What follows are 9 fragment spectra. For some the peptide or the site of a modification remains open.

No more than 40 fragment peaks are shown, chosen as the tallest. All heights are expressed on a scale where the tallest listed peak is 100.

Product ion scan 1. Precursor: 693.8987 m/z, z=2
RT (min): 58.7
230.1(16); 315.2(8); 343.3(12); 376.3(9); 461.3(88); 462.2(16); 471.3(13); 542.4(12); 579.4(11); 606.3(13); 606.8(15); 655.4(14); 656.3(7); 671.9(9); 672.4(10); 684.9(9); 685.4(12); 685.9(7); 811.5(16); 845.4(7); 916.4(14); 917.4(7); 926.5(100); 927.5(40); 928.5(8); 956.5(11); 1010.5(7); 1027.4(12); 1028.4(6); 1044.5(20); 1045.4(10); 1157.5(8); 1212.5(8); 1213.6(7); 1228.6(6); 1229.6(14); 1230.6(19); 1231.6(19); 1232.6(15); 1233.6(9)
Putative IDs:
1. [TMT6plex]-ISELLQGGAGGR	80%
2. [TMT6plex]-LQVDEELRR	5%
3. something unlisted	15%
Another sequence also explains some of the peaks.
Identified fragments (top candidate):
315.2	a(1)
343.3	b(1)
672.4	b(4)
684.9	precursor-18(2+)
811.5	y(9)-17
1010.5	b(8)-17
1027.4	b(8)
1028.4	b(8) isotope
1044.5	y(11)
1045.4	y(11) isotope
1212.5	b(11)
1213.6	b(11) isotope

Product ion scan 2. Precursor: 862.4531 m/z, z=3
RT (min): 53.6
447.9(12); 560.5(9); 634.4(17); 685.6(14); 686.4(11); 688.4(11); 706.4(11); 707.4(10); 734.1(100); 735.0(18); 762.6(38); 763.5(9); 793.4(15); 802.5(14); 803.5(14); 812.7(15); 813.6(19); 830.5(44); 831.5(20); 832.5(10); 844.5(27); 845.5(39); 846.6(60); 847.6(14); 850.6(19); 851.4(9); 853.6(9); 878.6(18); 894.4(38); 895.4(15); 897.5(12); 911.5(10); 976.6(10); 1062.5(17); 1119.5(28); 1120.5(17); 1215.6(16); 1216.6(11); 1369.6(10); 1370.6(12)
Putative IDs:
1. [TMT6plex]-SQPNHTPAGPPGPSSNPVSNGK[TMT6plex]	90%
Chemical formula: C105[13C]8H179N31[15N]2O36
Theoretical neutral mass: 2584.3400 Da
Cleavages seen: 8 of 21
Identified fragments:
447.9	b(6)(2+)
560.5	b(9)(2+)
634.4	y(4)
685.6	y(12)(2+) or b(12)(2+)
734.1	y(13)(2+)
762.6	y(14)(2+)
793.4	b(5)
830.5	y(6)
831.5	y(6) isotope
846.6	y(16)(2+)
878.6	b(16)(2+)
894.4	b(6)
895.4	b(6) isotope
976.6	b(18)(2+)
1062.5	b(8)
1119.5	b(9)
1120.5	b(9) isotope
1215.6	y(10)
1369.6	y(12)
1370.6	b(12)

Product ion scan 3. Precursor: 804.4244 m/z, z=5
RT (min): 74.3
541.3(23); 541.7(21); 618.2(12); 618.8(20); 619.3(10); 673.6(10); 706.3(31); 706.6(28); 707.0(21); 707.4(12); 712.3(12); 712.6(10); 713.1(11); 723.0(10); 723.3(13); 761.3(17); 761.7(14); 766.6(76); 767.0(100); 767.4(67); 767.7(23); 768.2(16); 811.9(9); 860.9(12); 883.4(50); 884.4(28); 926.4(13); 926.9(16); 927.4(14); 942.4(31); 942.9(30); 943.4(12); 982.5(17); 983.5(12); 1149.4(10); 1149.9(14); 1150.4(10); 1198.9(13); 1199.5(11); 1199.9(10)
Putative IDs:
1. [TMT6plex]-RPHDYQPLPGMSENPSVYVPGVVSTVVPDSAHK[TMT6plex]	90%
Chemical formula: C174[13C]8H283N45[15N]2O53S
Theoretical neutral mass: 4017.0824 Da
Cleavages seen: 7 of 32
Identified fragments:
618.8	b(8)(2+)
712.6	b(17)(3+)
723.3	y(19)(3+)
767.0	b(18)(3+)
883.4	y(6)
884.4	y(6) isotope
926.4	b(14)(2+)
942.4	y(16)(2+)
982.5	y(7)
983.5	y(7) isotope
1149.9	b(18)(2+)
1199.5	b(19)(2+)

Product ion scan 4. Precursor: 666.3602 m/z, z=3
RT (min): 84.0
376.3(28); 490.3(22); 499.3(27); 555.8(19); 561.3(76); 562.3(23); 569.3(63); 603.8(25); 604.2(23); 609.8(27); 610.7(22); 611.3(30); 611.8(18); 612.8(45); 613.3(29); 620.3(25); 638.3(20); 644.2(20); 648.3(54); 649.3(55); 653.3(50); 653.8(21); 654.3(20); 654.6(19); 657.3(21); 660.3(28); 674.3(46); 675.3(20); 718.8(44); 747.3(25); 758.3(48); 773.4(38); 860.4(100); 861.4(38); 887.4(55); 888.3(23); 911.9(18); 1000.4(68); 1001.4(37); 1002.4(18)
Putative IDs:
1. [TMT6plex]-WVQDELHSVLGLSER	99%
Chemical formula: C86[13C]4H142N23[15N]O27
Theoretical neutral mass: 1996.0581 Da
Cleavages seen: 9 of 14
Identified fragments:
490.3	y(9)-18(2+)
499.3	y(9)(2+)
555.8	y(10)(2+)
561.3	y(5)
562.3	y(5) isotope
569.3	b(7)(2+)
603.8	b(8)-18(2+)
611.3	y(11)-18(2+)
612.8	b(8)(2+)
620.3	y(11)(2+)
653.3	b(9)-18(2+)
657.3	y(6)-17
660.3	precursor-18(3+)
674.3	y(6)
675.3	y(6) isotope
718.8	b(10)(2+)
747.3	b(11)(2+)
758.3	b(4)
773.4	y(7)
860.4	y(8)
861.4	y(8) isotope
887.4	b(5)
888.3	b(5) isotope
911.9	b(14)(2+)
1000.4	b(6)
1001.4	b(6) isotope

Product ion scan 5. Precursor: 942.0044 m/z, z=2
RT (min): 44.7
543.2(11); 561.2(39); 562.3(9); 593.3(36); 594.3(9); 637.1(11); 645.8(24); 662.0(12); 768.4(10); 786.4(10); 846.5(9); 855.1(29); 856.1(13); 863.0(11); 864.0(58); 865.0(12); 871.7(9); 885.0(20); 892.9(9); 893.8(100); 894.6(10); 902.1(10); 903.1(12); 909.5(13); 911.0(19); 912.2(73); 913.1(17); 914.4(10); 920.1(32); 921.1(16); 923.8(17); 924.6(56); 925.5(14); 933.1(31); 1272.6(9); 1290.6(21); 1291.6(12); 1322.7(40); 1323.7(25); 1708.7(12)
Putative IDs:
1. [TMT6plex]-FTDTRK[TMT6plex]DEQER	90%
Chemical formula: C74[13C]8H133N21[15N]2O27
Theoretical neutral mass: 1881.9950 Da
Cleavages seen: 3 of 10
Identified fragments:
543.2	y(4)-18
561.2	y(4)
562.3	y(4) isotope
593.3	b(3)
594.3	b(3) isotope
645.8	y(8)(2+)
662.0	b(7)(2+)
855.1	b(10)(2+)
933.1	precursor-18(2+)
1272.6	y(8)-18
1290.6	y(8)
1291.6	y(8) isotope
1322.7	b(7)
1323.7	b(7) isotope
1708.7	b(10)

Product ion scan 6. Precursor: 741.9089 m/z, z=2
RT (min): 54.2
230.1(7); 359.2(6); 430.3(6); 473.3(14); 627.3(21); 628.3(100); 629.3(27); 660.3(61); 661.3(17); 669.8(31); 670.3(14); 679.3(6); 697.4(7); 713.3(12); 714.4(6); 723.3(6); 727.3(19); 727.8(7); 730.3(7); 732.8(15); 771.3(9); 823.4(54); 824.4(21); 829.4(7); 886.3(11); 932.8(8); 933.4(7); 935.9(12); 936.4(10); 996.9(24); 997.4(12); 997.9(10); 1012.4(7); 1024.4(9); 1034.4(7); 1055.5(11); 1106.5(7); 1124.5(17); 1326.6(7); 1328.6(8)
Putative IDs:
1. [TMT6plex]-ESVDHLTIPSR	90%
Chemical formula: C61[13C]4H108N17[15N]O21
Theoretical neutral mass: 1481.8041 Da
Cleavages seen: 1 of 10
Identified fragments:
660.3	b(4)
661.3	b(4) isotope
732.8	precursor-18(2+)
823.4	y(7)
824.4	y(7) isotope
1124.5	y(10) or b(8)

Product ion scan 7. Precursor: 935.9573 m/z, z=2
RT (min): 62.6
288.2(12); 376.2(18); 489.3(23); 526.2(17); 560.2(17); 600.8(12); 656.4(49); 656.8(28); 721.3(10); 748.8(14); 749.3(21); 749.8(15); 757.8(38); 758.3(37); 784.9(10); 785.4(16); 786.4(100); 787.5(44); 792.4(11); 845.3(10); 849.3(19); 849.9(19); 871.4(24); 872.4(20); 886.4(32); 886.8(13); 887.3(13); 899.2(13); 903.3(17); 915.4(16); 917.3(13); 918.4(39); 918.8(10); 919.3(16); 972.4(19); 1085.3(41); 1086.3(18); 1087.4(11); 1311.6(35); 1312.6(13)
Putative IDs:
1. [Acetyl]-MEQEPQNGEPAEIK[TMT6plex]	99%
Chemical formula: C76[13C]4H128N19[15N]O29S
Theoretical neutral mass: 1869.8981 Da
Cleavages seen: 9 of 13
Identified fragments:
376.2	y(1)
489.3	y(2)
560.2	b(4)
656.4	y(10)(2+)
721.3	y(11)(2+)
784.9	y(12)(2+)
786.4	y(5)
787.5	y(5) isotope
849.3	y(13)(2+)
899.2	b(7)
915.4	y(6)
972.4	y(7)
1085.3	b(9)
1086.3	b(9) isotope
1311.6	y(10)
1312.6	y(10) isotope

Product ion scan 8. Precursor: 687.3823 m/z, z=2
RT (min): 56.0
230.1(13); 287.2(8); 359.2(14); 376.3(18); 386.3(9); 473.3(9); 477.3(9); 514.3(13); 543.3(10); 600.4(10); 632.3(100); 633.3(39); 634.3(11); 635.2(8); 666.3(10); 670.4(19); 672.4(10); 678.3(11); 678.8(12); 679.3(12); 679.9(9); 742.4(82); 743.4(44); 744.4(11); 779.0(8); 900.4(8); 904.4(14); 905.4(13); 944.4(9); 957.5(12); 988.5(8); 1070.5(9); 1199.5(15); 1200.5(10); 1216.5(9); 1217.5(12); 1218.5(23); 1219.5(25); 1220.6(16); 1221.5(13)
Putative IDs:
1. [TMT6plex]-GVQLDSAGLER	99%
Chemical formula: C55[13C]4H101N16[15N]O20
Theoretical neutral mass: 1372.7513 Da
Cleavages seen: 7 of 10
Identified fragments:
287.2	b(1)
386.3	b(2)
514.3	b(3)
632.3	y(6)
633.3	y(6) isotope
678.3	precursor-18(2+)
742.4	b(5)
743.4	b(5) isotope
900.4	b(7)
957.5	b(8)
988.5	y(9)
1070.5	b(9) or y(10)-17
1199.5	b(10)
1200.5	b(10) isotope

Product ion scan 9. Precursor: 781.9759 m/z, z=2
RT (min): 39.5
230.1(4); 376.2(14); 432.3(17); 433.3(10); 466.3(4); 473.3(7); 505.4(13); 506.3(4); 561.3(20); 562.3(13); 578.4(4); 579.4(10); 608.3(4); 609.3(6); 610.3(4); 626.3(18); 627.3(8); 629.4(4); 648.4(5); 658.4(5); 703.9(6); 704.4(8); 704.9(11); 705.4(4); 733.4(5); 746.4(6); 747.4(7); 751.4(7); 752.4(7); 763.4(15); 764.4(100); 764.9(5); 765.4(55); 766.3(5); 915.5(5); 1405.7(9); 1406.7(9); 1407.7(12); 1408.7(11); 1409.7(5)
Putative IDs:
1. [TMT6plex]-AK[TMT6plex]QENSAK[TMT6plex]	90%
Chemical formula: C59[13C]12H122N15[15N]3O20
Theoretical neutral mass: 1561.9396 Da
Cleavages seen: 3 of 7
Identified fragments:
376.2	y(1)
648.4	y(4)
658.4	b(2)
915.5	b(4)

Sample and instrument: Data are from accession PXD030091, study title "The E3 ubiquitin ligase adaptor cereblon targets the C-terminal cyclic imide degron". The study's record names Homo sapiens and Bos taurus. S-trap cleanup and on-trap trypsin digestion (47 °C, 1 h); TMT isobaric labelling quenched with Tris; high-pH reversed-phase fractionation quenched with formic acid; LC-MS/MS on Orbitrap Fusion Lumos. Sample details: strain: HEK293T; material: cells. Digest: trypsin. Peptides were fragmented with CID and the spectra were recorded on Orbitrap Fusion Lumos. Low-resolution MS/MS; allow 0.5 m/z on fragment masses.